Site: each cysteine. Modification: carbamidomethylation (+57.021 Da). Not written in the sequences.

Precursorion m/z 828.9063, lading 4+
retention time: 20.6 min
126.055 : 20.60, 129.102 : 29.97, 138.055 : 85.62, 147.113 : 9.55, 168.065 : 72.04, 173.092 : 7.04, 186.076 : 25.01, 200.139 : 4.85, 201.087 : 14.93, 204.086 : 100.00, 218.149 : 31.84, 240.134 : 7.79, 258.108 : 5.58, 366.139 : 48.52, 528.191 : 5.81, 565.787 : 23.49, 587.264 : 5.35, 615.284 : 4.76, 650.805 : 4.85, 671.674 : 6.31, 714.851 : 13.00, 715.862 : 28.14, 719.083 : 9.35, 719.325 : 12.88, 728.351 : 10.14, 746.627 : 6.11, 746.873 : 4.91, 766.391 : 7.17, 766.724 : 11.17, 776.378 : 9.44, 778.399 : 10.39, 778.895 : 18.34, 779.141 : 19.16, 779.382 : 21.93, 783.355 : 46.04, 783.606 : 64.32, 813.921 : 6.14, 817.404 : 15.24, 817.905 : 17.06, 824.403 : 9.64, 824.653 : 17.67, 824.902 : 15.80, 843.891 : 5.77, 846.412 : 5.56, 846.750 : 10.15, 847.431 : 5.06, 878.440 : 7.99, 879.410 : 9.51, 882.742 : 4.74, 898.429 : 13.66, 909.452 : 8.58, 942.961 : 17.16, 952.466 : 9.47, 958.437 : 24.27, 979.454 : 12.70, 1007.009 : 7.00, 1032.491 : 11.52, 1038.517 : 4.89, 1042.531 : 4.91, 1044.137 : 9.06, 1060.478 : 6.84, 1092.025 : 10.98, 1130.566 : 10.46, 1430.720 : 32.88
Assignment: AEEKEGEKDAAAAKEEAPKAEPEKTEGAAEAK (fairly high)
Modifications: none | Calculated mass: 3311.6005 Da | Error: -1.3 ppm | Matched intensity: 37% | Organism: Homo sapiens | Stretches of unproven order: A1-E2, G6-E7, K8-D9, P18-E21, P22-K24, T25-E30
Assigned peaks: 129.102: y(1)-H2O, 147.113: y(1), 173.092: a(2), 200.139: y(2)-H2O, 201.087: b(2), 218.149: y(2), 258.108: int. DAA, 565.787: y(11)²⁺, 587.264: b(5), 615.284: b(12)²⁺, 650.805: b(13)²⁺, 671.674: y(19)³⁺, 714.851: b(14)²⁺, 728.351: b(21)³⁺, 746.627: y(29)⁴⁺, 746.873: y(29)⁴⁺+i, 766.391: y(23)³⁺, 766.724: y(23)³⁺+i, 776.378: y(8), 778.399: y(15)²⁺, 778.895: y(15)²⁺+i, 813.921: y(16)²⁺, 824.403: parent-H2O⁴⁺, 824.653: parent-NH3⁴⁺, 824.902: parent-NH3⁴⁺+i, 843.891: b(16)²⁺, 846.412: b(24)³⁺, 846.750: b(24)³⁺+i, 847.431: y(25)³⁺, 878.440: y(17)²⁺, 879.410: b(17)²⁺, 909.452: y(27)³⁺, 942.961: y(18)²⁺, 952.466: y(28)³⁺, 1007.009: y(19)²⁺, 1032.491: b(30)³⁺, 1042.531: y(20)²⁺, 1092.025: b(21)²⁺, 1130.566: y(11)

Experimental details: This sample is of Homo sapiens origin. Sample conditions: method: strong cation exchange fractionation; extract: strong cation exchange peptide fraction; fraction: SCX fraction 4. Digestion of the proteins employed trypsin. Method used for fragmentation: HCD.